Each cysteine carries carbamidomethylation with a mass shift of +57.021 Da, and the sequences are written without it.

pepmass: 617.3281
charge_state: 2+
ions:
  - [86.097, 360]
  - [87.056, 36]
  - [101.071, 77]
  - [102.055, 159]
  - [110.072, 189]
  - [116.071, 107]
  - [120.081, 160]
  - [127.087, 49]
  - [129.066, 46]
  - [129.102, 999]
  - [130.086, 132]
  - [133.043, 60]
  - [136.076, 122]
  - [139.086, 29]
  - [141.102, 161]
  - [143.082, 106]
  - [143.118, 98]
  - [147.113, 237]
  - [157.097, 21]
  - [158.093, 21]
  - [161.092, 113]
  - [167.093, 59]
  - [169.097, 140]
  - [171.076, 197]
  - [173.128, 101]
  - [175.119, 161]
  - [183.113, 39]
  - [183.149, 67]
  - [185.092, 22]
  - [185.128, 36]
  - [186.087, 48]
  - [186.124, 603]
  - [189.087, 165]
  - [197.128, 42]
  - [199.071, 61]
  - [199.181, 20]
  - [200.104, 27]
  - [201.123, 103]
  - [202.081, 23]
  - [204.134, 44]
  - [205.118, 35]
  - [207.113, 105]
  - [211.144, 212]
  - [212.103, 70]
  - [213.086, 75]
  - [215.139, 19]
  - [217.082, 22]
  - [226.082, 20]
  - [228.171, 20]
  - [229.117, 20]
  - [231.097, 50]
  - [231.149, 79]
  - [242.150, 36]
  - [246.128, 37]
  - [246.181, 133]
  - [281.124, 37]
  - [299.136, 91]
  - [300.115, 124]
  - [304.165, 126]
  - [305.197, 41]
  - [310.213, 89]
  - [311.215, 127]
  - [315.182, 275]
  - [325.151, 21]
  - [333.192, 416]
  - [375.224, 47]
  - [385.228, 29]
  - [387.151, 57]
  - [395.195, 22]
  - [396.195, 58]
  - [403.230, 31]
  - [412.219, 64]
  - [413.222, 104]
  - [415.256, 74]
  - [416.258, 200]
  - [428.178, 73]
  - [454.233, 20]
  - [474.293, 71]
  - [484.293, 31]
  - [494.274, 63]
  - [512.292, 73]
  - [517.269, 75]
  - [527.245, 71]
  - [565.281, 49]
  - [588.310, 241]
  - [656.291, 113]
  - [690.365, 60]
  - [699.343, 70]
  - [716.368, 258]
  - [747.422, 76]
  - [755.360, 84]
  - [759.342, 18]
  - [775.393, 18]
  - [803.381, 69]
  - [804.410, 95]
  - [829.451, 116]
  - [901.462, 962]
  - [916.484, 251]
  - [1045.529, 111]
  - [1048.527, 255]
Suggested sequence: GKFPNSEVEVK 99%
PTMs: none
Molecular formula: C55H88N14O18
Bond coverage: 8 of 10
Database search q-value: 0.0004
Species: Mus musculus
Precursor neutral mass: 1232.642 Da
Order taken from the database: G1-K2, S6-E7
Peak labels:
147.113: y1+
246.181: y2+
375.224: y3+
474.293: y4+
690.365: y6+
804.410: y7+
901.462: y8+
1048.527: y9+
186.124: b2+
333.192: b3+
129.102: y1-H2O+
130.086: y1-NH3+
228.171: y2-H2O+
169.097: b2-NH3+
315.182: b3-H2O+
413.222: b4-NH3+
305.197: a3+
281.124: int(PNS-H2O)
299.136: int(PNS)
428.178: int(PNSE)
527.245: int(PNSEV)
656.291: int(PNSEVE)
87.056: immonium N
102.055: immonium E
120.081: immonium F

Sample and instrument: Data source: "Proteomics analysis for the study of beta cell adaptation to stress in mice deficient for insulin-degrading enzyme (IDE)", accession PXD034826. Sampled organism(s): Mus musculus. Sample conditions: strain: NOD; material: pancreatic islets. The protease here was trypsin. Spectra from timsTOF. Fragment m/z values are singly charged equivalents where a charge could be assigned, and as recorded otherwise.